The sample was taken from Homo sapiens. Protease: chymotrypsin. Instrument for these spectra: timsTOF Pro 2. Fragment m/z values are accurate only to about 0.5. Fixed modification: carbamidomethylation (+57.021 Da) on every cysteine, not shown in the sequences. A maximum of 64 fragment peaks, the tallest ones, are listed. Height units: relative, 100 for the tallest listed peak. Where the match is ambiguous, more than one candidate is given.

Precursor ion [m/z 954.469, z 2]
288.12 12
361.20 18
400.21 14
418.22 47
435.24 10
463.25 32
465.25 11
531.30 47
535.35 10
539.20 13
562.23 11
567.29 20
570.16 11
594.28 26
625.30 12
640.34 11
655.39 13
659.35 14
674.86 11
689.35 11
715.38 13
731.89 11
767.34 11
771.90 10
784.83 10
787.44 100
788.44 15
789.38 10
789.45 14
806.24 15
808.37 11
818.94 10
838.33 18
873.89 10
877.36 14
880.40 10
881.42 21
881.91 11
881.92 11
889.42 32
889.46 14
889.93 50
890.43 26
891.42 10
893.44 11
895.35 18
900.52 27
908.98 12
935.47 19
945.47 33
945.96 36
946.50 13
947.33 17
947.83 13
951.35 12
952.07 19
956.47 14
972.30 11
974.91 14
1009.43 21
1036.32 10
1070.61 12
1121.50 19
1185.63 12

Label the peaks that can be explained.
361.20 is y3 +DNL | 418.22 is y4 +G | 531.30 is y5 +I | 659.35 is y6 +Q | 787.44 is y7 +K | 900.52 is y8 +I | 1070.61 is y10 +GL | 1185.63 is y11 +D | 463.25 is b4 | 594.28 is b5 +M | 838.33 is b7 +ED | 895.35 is b8 +G | 1121.50 is b10 +LI | 889.42 is b16^2 | 400.21 is y4-18 | 877.36 is b8-18 | 435.24 is a4 | 945.96 is precursor-18^2 | 788.44 is y7 13C

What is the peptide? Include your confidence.
ADIYMEDGLIKQIGDNL
How sure: high, 99%

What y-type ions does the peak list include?
y3, y4, y5, y6, y7, y8, y10 and y11.

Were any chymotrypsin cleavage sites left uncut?
2, C-terminal to Y4 and L9.

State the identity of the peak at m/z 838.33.
The ion b7 gives the peak at m/z 838.33; it corresponds to the first 7 residues (ADIYMED), charge 1+.

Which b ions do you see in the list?
b4, b5, b7, b8, b10 and b16.